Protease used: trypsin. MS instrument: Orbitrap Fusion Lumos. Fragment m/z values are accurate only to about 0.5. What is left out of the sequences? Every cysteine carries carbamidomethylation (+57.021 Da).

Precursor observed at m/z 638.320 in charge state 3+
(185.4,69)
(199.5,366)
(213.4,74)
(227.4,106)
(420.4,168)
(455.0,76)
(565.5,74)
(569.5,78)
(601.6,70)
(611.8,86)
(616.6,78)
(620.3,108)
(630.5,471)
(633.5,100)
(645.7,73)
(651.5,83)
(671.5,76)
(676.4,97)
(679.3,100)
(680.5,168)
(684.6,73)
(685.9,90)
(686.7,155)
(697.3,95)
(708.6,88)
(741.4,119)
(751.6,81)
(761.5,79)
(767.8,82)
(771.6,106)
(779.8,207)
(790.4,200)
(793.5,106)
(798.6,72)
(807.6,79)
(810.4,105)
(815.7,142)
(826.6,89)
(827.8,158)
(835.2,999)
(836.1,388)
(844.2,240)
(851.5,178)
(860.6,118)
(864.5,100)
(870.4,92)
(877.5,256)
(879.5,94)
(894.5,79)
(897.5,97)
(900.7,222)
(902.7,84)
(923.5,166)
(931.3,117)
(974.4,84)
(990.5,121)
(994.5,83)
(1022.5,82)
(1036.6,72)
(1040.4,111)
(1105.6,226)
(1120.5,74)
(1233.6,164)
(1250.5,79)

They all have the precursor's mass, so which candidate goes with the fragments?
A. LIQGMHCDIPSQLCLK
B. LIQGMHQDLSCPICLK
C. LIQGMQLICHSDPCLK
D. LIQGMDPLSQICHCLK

B fits best.

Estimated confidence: confident, 99%
Fragment ions: 630.5: y5+, 633.5: b11-H2O++, 680.5: b6+, 685.9: y11++, 751.6: y12++, 779.8: y13++, 790.4: y6+, 827.8: b14++, 844.2: y14++, 877.5: y7+, 900.7: y15++, 923.5: b8+, 990.5: y8+, 1036.6: b9+, 1105.6: y9+, 1233.6: y10+